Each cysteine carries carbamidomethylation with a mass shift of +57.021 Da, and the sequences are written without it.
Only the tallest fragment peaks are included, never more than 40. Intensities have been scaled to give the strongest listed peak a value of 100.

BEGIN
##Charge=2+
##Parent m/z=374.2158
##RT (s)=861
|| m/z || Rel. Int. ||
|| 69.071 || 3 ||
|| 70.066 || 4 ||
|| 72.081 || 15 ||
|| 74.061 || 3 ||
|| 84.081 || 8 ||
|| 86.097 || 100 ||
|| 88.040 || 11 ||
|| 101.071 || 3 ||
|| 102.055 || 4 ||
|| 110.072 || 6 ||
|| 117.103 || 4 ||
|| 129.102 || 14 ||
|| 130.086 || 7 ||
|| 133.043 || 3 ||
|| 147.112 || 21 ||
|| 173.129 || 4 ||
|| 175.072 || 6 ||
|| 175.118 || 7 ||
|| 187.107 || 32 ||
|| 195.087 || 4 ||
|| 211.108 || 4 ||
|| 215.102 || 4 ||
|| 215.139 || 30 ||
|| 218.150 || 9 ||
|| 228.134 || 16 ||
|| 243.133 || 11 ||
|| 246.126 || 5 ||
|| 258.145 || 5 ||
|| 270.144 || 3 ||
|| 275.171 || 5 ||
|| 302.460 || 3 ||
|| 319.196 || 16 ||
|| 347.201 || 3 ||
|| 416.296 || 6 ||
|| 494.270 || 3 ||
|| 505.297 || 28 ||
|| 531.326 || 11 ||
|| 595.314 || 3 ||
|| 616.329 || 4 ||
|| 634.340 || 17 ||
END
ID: IESVTAK
Probability correct: 99%
Next best: nothing close
Elemental formula: C32H58N8O12 | Matched intensity: 72% | Bonds covered: 5 of 6 | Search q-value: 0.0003 | From protein: Mitochondrial-processing peptidase subunit beta (100115333, A0A7M6UG10) | Protein's organism: Nasonia vitripennis | Precursor neutral mass: 746.417 Da | Residues the ladder does not order: S3-V4
Peak annotations: 72.081 imm. V | 74.061 imm. T | 84.081 imm. K-NH3 | 86.097 imm. L/I | 102.055 imm. E | 129.102 y1-H2O | 130.086 y1-NH3 | 147.112 y1 | 187.107 internal SV | 215.139 a2 | 218.150 y2 | 243.133 b2 | 319.196 y3 | 505.297 y5 | 616.329 y6-H2O | 634.340 y6

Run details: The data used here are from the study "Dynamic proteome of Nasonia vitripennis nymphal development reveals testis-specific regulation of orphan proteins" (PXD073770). The sample analysed here came from Nasonia vitripennis. The proteins had been digested by trypsin. The experiment used Q Exactive HF as its mass spectrometer.